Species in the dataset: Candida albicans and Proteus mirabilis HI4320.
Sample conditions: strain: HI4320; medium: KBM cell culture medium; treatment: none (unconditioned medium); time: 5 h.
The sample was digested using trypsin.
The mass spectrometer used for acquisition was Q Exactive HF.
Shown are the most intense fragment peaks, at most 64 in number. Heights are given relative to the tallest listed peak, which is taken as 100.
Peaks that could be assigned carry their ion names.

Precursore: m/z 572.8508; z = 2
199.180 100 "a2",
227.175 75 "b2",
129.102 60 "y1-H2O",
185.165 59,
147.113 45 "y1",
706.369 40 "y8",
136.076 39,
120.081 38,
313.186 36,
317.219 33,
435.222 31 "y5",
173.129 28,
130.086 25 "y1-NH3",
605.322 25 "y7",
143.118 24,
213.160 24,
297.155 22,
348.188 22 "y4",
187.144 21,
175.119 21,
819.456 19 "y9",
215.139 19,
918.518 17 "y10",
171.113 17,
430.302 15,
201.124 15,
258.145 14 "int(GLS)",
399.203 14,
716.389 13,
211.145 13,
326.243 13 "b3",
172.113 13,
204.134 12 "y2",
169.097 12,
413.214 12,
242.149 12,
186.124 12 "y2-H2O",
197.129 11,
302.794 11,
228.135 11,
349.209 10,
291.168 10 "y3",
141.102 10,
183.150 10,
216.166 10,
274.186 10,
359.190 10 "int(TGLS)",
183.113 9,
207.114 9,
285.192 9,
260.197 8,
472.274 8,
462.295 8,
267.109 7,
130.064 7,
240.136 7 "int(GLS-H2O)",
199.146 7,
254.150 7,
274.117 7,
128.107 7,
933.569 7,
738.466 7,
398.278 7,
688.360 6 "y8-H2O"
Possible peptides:
1. LIVITGLSGSGK: 99%
Mass error: +0.6 ppm
Share of listed intensity explained: 44%
Bonds covered: 9 of 11
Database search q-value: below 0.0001
Measured neutral mass: 1143.687 Da